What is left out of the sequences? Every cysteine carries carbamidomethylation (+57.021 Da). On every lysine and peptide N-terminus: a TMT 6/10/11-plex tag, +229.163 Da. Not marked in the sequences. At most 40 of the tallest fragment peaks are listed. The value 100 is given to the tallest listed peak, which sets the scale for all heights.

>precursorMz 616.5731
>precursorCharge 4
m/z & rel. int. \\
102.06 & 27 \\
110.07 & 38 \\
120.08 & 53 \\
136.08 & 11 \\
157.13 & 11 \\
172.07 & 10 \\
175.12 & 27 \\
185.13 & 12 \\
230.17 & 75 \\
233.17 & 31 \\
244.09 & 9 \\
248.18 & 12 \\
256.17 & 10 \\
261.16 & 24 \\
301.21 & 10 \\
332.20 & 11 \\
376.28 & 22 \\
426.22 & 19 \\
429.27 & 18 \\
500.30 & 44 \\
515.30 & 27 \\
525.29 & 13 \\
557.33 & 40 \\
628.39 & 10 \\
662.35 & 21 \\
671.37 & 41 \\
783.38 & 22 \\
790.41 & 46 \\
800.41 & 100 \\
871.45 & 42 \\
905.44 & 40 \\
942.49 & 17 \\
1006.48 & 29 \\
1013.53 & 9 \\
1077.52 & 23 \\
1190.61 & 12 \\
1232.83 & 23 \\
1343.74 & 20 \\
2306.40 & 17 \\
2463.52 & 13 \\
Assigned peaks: y1 +R 175.12, y3 +NH 426.22, y4 +V 525.29, y5 +H 662.35, y7 +GA 790.41, y8 +N[+0.9840] 905.44, y9 +T 1006.48, y10 +A 1077.52, y11 +L 1190.61, b1 +A 301.21, b3 +AG 429.27, b4 +A 500.30, b5 +G 557.33, b6 +N 671.37, b7 +E 800.41, b8 +A 871.45, b9 +A 942.49, b10 +A 1013.53, b7-17 783.38, internal-AL-28 157.13, internal-GN 172.07, internal-AL 185.13, internal-LF-28 233.17, internal-NE 244.09, internal-AAL 256.17, internal-LF 261.16, internal-ALF 332.20, E immonium 102.06, H immonium 110.07, F immonium 120.08, whole tag 230.17
Suggested sequence: AAGAGNEAAALFLATN[+0.9840]GAHVNHR
How sure: near certain
Other contenders: none
Mods: deamidation on N16
Chemical formula: C103[13C]4H168N33[15N]O33
Calculated monoisotopic mass: 2462.2618 Da
Precursor mass error: +0.6 ppm
Matched intensity: 85%
Bonds covered: 18 of 22
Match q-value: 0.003
Organism: Homo sapiens
Observed mass: 2462.263 Da
Residues the ladder does not order: A2-G3, L11-F12, G17-A18, N21-H22

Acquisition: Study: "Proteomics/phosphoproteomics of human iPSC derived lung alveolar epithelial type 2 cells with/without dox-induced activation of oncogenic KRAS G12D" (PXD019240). The sample under study is from Homo sapiens. Sample conditions: strain: iPSC line with NKX2-1 GFP and SFTPC tdTomato reporters; material: iPSC-derived alveolar epithelial type 2 cells; genotype: doxycycline-inducible KRAS G12D in AAVS1; extract: whole proteome; tmt mix: doxycycline vs vehicle. Protease used: trypsin. The mass spectrometer was Q Exactive HF-X. Note that fragments of known charge are reported as if singly charged.